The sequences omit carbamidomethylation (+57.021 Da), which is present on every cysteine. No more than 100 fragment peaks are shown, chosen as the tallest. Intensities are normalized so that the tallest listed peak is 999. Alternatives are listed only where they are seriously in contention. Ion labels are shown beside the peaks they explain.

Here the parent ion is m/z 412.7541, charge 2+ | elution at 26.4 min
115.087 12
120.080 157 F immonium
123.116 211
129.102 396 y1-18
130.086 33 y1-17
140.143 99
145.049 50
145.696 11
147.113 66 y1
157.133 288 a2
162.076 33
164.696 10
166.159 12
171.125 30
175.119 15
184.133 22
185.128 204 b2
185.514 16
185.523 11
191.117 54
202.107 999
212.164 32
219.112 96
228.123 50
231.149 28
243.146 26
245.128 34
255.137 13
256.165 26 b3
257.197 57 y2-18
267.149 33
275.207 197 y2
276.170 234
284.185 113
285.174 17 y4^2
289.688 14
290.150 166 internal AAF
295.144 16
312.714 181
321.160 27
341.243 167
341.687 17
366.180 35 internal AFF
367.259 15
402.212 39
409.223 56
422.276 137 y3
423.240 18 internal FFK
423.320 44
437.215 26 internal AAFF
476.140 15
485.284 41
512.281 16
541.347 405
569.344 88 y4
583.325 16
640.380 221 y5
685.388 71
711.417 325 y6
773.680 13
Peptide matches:
1. IAAFFKK 99%
Modified residues: none | Elemental formula: C42H65N9O8 | Monoisotopic mass: 823.4956 Da | Precursor mass error: -2.4 ppm | Matched intensity: 42% | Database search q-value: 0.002 | Protein: N-acetyltransferase domain-containing protein (Fjoh_0103, A5FNS4) | Location: 83-89 | Species: Flavobacterium johnsoniae

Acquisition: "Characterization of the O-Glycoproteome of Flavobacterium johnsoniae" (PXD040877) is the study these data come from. The sample under study is from Flavobacterium johnsoniae UW101. Recorded for this sample: strain: UW101; extract: SDS-PAGE gel bands, trypsin digest. Digestion protease: trypsin. Note that the instrument was Orbitrap Fusion Lumos.